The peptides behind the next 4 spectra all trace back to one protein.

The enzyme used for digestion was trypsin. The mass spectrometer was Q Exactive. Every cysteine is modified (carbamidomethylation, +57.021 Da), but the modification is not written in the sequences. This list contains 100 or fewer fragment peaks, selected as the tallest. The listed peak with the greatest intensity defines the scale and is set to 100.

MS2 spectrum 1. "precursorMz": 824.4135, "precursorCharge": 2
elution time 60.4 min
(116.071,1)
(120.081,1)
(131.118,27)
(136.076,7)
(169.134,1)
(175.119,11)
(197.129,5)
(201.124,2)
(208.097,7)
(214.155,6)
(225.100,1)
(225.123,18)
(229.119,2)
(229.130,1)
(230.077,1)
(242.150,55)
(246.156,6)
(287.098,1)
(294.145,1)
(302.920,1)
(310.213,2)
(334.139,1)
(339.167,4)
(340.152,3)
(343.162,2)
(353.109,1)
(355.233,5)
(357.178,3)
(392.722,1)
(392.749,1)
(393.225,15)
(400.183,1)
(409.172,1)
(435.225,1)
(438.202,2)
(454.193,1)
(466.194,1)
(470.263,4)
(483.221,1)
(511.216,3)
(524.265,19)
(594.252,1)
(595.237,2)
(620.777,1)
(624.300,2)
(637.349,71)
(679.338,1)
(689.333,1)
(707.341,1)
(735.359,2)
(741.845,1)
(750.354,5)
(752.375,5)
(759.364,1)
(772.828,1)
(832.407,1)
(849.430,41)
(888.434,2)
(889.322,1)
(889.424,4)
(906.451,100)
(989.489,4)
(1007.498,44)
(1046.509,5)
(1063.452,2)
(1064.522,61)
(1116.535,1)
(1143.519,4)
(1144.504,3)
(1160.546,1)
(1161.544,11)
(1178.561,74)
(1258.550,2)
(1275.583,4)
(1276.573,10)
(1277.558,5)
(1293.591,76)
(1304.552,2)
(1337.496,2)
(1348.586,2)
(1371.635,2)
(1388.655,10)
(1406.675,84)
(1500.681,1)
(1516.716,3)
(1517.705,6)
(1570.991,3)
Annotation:
175.119 → y1
246.156 → y2
393.225 → y3
524.265 → y4
637.349 → y5
752.375 → y6
849.430 → y7
906.451 → y8
1007.498 → y9
1064.522 → y10
1178.561 → y11
1293.591 → y12
1406.675 → y13
242.150 → b2
355.233 → b3
470.263 → b4
229.130 → y2-NH3
832.407 → y7-NH3
888.434 → y8-H2O
889.424 → y8-NH3
989.489 → y9-H2O
1046.509 → y10-H2O
1160.546 → y11-H2O
1161.544 → y11-NH3
1275.583 → y12-H2O
1276.573 → y12-NH3
1388.655 → y13-H2O
1516.716 → y14-H2O
1517.705 → y14-NH3
759.364 → y14-NH3²⁺
225.123 → b2-NH3
624.300 → b6-NH3
214.155 → a2
201.124 → internal LD-CO
229.119 → internal LD
230.077 → internal DN
287.098 → internal DNG
343.162 → internal LDN
357.178 → internal QLD
400.183 → internal LDNG
120.081 → imm(F)
ID: LQLDNGTGPDLMFAR, confident

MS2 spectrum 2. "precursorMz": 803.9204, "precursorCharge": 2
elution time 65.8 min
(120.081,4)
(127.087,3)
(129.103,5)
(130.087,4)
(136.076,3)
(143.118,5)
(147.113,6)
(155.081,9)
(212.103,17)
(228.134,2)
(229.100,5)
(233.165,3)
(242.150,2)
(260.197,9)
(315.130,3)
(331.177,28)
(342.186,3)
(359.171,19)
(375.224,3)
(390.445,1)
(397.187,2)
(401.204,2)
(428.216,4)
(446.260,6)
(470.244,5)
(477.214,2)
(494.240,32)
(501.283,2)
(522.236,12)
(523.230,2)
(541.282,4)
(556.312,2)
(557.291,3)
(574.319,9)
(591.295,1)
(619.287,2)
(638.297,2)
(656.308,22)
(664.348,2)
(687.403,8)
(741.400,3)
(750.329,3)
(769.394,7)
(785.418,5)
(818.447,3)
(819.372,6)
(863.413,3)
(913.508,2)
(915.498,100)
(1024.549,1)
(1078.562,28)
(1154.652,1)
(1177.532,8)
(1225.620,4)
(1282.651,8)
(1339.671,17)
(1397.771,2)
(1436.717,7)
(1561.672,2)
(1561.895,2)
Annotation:
147.113 → y1
260.197 → y2
375.224 → y3
446.260 → y4
574.319 → y5
687.403 → y6
818.447 → y7
915.498 → y8
1078.562 → y9
1225.620 → y10
1282.651 → y11
1339.671 → y12
1436.717 → y13
129.103 → y1-H2O
130.087 → y1-NH3
556.312 → y5-H2O
557.291 → y5-NH3
143.118 → a2
127.087 → internal PG-CO
155.081 → internal PG
212.103 → internal PGG
229.100 → internal PM
242.150 → internal IQ
315.130 → internal QAD
342.186 → internal PMI
359.171 → internal PGGF
428.216 → internal IQAD
470.244 → internal PMIQ
522.236 → internal PGGFY
541.282 → internal PMIQA
619.287 → internal PGGFYP
656.308 → internal PMIQAD
120.081 → imm(F)
136.076 → imm(Y)
ID: GLPGGFYPMIQADIK, confident
Probably co-isolated: TSLTESLLAVSGVIQKPEAVQGGK, 3+, precursor 804.78. Ions: y8 785.418, y9 913.508, y11 1154.652, y14 1397.771

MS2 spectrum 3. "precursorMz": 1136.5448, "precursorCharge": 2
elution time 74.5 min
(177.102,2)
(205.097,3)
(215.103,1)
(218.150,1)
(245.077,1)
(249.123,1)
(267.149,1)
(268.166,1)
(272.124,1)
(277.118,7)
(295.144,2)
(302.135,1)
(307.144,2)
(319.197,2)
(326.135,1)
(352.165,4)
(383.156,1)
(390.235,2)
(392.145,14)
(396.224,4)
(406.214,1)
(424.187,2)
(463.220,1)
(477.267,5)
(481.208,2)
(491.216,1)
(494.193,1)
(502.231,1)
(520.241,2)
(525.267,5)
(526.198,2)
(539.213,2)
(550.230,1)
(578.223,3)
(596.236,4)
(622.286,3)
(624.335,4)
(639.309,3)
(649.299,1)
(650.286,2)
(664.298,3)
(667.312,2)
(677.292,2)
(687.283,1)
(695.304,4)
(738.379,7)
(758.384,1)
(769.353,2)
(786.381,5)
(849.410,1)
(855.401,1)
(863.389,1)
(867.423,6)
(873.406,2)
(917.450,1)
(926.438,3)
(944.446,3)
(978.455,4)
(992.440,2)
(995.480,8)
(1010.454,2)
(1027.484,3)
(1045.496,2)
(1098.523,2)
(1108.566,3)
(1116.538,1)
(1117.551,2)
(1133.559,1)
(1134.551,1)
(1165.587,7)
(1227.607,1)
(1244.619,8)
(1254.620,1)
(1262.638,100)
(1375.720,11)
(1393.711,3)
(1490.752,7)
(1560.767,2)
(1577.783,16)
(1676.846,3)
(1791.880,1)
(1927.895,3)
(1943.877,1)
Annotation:
218.150 → y2
319.197 → y3
390.235 → y4
477.267 → y5
624.335 → y6
738.379 → y7
867.423 → y8
995.480 → y9
1108.566 → y10
1165.587 → y11
1262.638 → y12
1375.720 → y13
1490.752 → y14
1577.783 → y15
1676.846 → y16
1791.880 → y17
205.097 → b2
352.165 → b3
481.208 → b4
596.236 → b5
695.304 → b6
1010.454 → b9
849.410 → y8-H2O
978.455 → y9-NH3
1244.619 → y12-H2O
1560.767 → y15-NH3
578.223 → b5-H2O
677.292 → b6-H2O
992.440 → b9-H2O
177.102 → a2
667.312 → a6
215.103 → internal DV
245.077 → internal ED
249.123 → internal FE-CO
267.149 → internal FF-CO
268.166 → internal LPG
277.118 → internal FE
295.144 → internal FF
302.135 → internal DVS
392.145 → internal FED
396.224 → internal PGLQ
424.187 → internal FFE
491.216 → internal FEDV
525.267 → internal PGLQE
539.213 → internal FFED
639.309 → internal PGLQEN
ID: GFFEDVSDLPGLQENFSATAK, confident

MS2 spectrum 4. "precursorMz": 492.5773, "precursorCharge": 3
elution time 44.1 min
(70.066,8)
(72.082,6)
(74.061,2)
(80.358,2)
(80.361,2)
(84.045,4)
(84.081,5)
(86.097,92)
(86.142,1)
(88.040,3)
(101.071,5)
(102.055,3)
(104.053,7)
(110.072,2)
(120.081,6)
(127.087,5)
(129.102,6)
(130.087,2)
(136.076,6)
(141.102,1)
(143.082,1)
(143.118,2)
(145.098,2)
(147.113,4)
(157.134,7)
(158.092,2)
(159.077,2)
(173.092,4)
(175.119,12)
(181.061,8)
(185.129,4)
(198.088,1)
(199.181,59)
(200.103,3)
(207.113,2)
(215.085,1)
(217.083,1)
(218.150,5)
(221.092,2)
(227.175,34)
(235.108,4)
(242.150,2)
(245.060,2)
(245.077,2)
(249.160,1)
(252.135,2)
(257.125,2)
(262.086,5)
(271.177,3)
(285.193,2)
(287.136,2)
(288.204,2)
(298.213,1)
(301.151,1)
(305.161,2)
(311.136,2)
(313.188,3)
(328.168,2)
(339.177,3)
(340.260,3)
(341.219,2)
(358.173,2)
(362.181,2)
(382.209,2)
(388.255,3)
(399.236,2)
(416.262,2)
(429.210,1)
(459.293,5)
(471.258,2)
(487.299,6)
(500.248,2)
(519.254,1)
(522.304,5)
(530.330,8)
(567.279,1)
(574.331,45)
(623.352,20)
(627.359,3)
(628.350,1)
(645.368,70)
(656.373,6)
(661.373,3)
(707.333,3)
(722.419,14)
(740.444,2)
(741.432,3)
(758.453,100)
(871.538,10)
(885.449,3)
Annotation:
147.113 → y1
74.061 → y1²⁺
218.150 → y2
388.255 → y4
459.293 → y5
530.330 → y6
661.373 → y7
173.092 → b2
301.151 → b3
429.210 → b4
500.248 → b5
129.102 → y1-H2O
130.087 → y1-NH3
145.098 → a2
200.103 → internal AAG
242.150 → internal AGL
313.188 → internal AAGL
84.045 → imm(E-H2O)
84.081 → imm(K-NH3)
86.097 → imm(L/I)
88.040 → imm(D)
101.071 → imm(Q)
102.055 → imm(E)
104.053 → imm(M)
ID: TAQQAADEMAAGLAK, confident
Probably co-isolated: LLLASAQIR, 2+, precursor 492.81. Ions: y1 175.119, b2 227.175, y2 288.204, b3 340.260, y3 416.262, y4 487.299, y5 574.331, y6 645.368, y7 758.453, y8 871.538

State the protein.
Probable sugar-binding periplasmic protein (FUT82_15225, A0A0B7GUY2, Treponema phagedenis).

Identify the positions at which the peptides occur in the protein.
LQLDNGTGPDLMFAR (78-92), GFFEDVSDLPGLQENFSATAK (104-124), GLPGGFYPMIQADIK (336-350), TAQQAADEMAAGLAK (401-415).

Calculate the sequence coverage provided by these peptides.
66 of the 421 residues, or 16%.